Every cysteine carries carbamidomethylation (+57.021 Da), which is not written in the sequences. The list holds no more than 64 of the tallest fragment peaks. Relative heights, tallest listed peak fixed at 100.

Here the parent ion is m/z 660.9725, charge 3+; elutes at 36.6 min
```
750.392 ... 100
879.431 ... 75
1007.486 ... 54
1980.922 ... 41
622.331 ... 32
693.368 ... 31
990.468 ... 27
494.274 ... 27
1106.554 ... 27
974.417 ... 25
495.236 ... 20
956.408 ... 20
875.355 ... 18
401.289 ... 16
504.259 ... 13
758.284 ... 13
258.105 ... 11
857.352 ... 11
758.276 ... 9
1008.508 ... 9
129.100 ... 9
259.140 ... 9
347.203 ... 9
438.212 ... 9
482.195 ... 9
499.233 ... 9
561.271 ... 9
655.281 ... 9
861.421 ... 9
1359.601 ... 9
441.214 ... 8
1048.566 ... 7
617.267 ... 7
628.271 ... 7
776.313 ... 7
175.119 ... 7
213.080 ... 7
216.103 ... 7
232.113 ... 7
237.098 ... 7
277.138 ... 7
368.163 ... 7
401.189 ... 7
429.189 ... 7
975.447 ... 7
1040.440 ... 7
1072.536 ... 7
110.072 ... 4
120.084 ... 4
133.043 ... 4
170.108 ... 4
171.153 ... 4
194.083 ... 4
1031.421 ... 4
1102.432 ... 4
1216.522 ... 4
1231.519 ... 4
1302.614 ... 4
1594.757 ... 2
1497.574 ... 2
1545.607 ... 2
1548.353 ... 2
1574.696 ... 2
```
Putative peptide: EKDENCVVQEGAQFATR
Conf.: 99%
Modified residues: only the fixed ones
Calculated mass: 1979.9007 Da
Matched intensity: 70%
Bond coverage: 9 of 16
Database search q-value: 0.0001
Measured neutral mass: 1979.896 Da
Residues whose order the peaks leave open: E1-V7, A15-T16
Interpreted peaks:
133.043 C(cam) immonium
175.119 y1
258.105 int QE
259.140 y2-17
347.203 y3
494.274 y4
495.236 y9-18^2
504.259 y9^2
622.331 y5
693.368 y6
750.392 y7
758.276 b6-18
857.352 b7-18
861.421 y8-18
875.355 b7
879.431 y8
956.408 b8-18
974.417 b8
990.468 y9-17
1007.486 y9
1106.554 y10
1231.519 b10
1359.601 b12
1980.922 precursor

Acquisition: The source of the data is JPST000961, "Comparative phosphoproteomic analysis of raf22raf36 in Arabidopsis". Source organism: Arabidopsis thaliana. The study examines how the Raf-like kinases Raf36 and Raf22, which act downstream of SnRK2 kinases, shape abscisic acid (ABA) signalling in Arabidopsis. Phosphoproteomes of wild-type and raf22raf36-1 double mutant plants were compared to find proteins phosphorylated downstream of these kinases. Digestion: trypsin. The experiment used TripleTOF 5600 as its mass spectrometer.